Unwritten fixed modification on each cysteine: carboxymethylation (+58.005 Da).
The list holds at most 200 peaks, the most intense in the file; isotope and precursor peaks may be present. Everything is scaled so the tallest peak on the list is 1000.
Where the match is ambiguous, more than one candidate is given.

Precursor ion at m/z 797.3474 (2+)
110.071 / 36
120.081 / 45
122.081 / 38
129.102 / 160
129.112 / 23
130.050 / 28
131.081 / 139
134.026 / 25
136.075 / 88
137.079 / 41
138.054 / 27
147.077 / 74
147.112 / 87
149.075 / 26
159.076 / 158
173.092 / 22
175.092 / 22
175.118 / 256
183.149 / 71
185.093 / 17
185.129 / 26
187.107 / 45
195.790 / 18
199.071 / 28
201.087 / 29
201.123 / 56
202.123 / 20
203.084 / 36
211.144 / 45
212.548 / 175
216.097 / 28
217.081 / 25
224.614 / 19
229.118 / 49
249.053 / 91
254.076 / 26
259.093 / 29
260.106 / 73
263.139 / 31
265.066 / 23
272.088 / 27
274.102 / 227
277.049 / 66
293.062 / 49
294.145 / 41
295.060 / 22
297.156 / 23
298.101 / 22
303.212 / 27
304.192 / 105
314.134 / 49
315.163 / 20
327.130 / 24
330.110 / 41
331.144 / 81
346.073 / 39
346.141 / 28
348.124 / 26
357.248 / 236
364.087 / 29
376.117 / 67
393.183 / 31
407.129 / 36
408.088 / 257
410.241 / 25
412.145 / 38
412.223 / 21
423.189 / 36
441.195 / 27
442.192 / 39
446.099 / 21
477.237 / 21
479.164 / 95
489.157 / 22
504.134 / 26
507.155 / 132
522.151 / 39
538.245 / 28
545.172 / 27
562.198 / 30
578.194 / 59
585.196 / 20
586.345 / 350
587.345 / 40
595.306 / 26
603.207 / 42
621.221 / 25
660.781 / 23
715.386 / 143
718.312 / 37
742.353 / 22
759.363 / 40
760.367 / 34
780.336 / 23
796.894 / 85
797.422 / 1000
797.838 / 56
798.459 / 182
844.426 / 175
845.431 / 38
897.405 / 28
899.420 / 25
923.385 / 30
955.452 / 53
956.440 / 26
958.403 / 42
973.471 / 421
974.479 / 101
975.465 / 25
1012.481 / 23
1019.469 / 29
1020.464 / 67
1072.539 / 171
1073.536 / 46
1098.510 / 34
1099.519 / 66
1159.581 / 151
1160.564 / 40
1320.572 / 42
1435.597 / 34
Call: SADCSVEEEPWKR
Confidence in the match: very high
Mass error: +1.6 ppm
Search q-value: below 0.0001
Measured neutral mass: 1592.680 Da
Order taken from the database: S1-A2, P10-W11
Annotated peaks:
- y7, 973.471
- y4, 586.345
- y1, 175.118
- b3, 274.102
- y6, 844.426
- y8, 1072.539
- b2, 159.076
- y9, 1159.581
- y5, 715.386
- a2, 131.081
- y7 iso1, 974.479
- y7-H2O, 955.452
- y8 iso1, 1073.536
- y10, 1320.572
- b6-H2O, 603.207
- internal CSV-H2O, 330.110
- y4 iso1, 587.345
- b5, 522.151
- y6 iso1, 845.431
- y11²⁺, 718.312
- y11, 1435.597
- y2, 303.212
- b5-H2O, 504.134
- y7-NH3, 956.440
- internal CSV, 348.124
- b6, 621.221
- immonium R, 129.112

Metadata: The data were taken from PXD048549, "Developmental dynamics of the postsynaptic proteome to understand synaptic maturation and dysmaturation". Species listed for the study: Callithrix jacchus and Mus musculus. Recorded for this sample: health: normal; time: adult; extract: postsynaptic density fraction. For digestion, trypsin was used. The spectra come from Q Exactive HF-X, and fragmentation was by HCD.